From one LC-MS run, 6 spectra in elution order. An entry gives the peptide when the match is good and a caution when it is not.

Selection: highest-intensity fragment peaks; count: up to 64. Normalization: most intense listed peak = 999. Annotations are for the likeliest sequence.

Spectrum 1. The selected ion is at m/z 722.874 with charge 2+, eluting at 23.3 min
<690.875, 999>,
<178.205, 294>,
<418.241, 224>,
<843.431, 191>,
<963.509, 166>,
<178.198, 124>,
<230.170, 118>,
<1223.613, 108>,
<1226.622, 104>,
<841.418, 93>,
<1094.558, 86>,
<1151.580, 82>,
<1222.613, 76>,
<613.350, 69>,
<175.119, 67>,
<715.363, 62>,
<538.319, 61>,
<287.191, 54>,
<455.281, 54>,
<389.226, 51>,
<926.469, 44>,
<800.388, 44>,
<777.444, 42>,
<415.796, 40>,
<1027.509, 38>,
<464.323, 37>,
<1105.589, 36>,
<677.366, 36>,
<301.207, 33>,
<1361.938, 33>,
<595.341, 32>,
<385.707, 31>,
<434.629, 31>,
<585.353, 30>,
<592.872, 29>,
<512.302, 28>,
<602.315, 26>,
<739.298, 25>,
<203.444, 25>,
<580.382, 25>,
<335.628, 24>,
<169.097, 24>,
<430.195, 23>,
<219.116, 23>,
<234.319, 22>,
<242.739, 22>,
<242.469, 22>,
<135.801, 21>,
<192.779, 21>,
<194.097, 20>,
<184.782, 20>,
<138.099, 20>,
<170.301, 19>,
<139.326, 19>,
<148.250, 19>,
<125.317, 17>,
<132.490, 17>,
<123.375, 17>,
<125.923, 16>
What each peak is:
175.119,y1
230.170,tag ion
287.191,b1
418.241,y4
455.281,b3
538.319,b4-CH4SO
602.315,b4
690.875,parent-CH4SO(2+)
777.444,b7-CH4SO
843.431,y9
926.469,y10-CH4SO
963.509,b9-CH4SO
1027.509,b9
1094.558,y12-CH4SO
1105.589,b11-CH4SO
1151.580,b11-H2O
Sequence: [TMT6plex]-GPAM[Oxidation]PAAADAATR (0.55)

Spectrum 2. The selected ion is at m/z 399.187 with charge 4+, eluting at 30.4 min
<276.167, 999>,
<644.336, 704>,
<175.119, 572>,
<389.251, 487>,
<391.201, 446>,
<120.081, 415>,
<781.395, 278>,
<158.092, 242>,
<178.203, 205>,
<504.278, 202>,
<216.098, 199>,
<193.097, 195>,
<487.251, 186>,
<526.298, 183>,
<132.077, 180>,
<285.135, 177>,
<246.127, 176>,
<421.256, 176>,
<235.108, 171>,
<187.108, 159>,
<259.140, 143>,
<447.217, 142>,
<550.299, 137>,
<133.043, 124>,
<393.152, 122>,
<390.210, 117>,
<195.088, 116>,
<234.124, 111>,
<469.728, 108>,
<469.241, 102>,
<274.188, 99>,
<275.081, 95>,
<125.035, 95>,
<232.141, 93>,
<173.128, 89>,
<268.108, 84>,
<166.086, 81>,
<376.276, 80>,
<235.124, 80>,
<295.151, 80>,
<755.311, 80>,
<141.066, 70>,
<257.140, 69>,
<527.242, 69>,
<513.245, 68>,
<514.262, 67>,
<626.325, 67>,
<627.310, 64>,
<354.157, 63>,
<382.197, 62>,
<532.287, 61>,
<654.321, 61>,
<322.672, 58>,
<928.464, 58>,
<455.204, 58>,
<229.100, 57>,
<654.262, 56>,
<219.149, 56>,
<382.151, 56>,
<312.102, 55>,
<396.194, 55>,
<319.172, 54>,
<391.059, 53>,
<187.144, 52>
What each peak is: nothing assigned
Sequence: not identified

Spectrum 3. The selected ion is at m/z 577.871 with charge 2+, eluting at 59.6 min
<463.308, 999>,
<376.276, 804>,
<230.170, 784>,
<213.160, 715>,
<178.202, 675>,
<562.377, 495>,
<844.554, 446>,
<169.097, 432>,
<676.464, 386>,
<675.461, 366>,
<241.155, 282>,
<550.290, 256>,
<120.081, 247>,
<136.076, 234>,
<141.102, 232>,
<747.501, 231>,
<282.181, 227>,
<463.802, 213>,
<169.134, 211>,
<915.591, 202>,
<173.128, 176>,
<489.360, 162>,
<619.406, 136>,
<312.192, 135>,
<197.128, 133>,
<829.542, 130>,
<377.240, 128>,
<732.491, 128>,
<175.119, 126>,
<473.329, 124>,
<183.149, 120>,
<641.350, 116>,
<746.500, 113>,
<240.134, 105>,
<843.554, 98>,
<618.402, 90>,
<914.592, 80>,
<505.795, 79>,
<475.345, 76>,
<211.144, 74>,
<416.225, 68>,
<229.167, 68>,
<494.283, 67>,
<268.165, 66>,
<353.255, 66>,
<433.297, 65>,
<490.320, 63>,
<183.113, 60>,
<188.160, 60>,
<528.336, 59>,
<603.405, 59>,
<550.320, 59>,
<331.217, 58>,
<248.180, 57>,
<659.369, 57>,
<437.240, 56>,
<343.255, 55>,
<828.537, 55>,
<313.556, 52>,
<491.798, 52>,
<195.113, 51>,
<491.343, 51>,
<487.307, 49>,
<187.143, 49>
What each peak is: nothing assigned
Sequence: not identified

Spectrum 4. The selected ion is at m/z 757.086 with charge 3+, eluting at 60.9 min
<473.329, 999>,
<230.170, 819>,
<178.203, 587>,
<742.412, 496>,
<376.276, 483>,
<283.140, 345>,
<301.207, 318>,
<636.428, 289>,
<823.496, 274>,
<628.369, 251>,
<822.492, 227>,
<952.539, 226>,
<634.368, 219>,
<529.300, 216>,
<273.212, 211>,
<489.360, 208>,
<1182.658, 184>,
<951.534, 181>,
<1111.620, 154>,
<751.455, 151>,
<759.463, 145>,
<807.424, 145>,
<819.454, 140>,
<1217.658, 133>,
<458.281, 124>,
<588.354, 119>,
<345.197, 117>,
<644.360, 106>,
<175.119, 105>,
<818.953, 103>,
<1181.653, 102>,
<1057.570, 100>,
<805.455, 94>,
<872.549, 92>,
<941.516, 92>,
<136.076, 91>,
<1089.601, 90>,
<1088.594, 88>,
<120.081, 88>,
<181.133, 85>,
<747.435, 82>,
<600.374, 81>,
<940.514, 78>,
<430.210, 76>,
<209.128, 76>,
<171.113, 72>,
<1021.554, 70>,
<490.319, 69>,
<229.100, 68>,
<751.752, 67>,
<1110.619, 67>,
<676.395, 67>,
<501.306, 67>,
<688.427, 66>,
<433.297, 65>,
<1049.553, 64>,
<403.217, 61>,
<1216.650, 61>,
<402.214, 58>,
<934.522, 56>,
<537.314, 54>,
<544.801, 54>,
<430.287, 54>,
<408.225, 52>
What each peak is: nothing assigned
Sequence: unassigned

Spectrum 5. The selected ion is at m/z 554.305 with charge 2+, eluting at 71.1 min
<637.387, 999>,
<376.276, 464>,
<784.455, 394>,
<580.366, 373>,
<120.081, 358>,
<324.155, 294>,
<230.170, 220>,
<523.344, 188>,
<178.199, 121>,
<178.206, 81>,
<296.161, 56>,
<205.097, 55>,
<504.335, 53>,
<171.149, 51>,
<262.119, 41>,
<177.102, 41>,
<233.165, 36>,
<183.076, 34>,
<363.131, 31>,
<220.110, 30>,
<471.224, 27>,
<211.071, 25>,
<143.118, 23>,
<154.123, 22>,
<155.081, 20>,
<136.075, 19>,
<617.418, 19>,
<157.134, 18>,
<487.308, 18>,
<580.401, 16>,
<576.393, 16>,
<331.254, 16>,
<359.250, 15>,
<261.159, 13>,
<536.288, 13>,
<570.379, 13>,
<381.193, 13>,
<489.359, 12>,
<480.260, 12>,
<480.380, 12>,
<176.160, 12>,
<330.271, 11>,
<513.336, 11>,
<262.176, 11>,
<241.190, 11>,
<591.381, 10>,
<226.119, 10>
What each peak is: nothing assigned
Sequence: unknown

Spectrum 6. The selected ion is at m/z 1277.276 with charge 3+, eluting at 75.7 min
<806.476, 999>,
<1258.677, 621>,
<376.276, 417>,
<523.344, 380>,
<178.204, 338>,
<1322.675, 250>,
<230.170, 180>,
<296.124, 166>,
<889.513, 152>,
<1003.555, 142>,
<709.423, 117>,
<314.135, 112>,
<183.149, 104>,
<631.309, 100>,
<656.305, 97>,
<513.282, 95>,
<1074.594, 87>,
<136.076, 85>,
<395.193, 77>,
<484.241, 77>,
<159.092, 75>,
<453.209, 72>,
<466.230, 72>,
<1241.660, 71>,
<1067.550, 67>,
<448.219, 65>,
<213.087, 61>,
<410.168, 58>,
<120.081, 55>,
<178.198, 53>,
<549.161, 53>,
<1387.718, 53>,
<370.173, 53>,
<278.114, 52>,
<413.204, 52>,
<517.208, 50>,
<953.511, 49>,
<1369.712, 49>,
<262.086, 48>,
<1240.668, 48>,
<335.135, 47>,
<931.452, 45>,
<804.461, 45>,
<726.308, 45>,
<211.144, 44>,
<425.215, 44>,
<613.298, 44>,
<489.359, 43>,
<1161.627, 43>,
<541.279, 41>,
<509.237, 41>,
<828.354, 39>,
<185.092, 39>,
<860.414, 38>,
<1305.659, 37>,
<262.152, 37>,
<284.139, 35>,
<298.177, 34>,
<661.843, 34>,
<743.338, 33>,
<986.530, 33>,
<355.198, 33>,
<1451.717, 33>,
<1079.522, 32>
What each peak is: nothing assigned
Sequence: unidentified

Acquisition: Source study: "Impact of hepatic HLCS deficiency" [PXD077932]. Taxon: Mus musculus. Study of how liver-specific loss of the biotin ligase Hlcs, which removes all biotin-dependent carboxylation, changes the liver proteome. Livers of 24 h fasted Hlcs floxed mice injected with eGFP (control) or iCre virus were pooled in one TMT 10-plex set and fractionated into 24 fractions. Conditions of this sample: run type: fraction series; material: liver; genotype: Hlcs floxed; time: 24 h fasted; tmt mix: eGFP-injected control and iCre-injected Hlcs liver knockout; fraction: 6. Digest: trypsin. Precursors were fragmented using HCD; instrument: Orbitrap Fusion Lumos.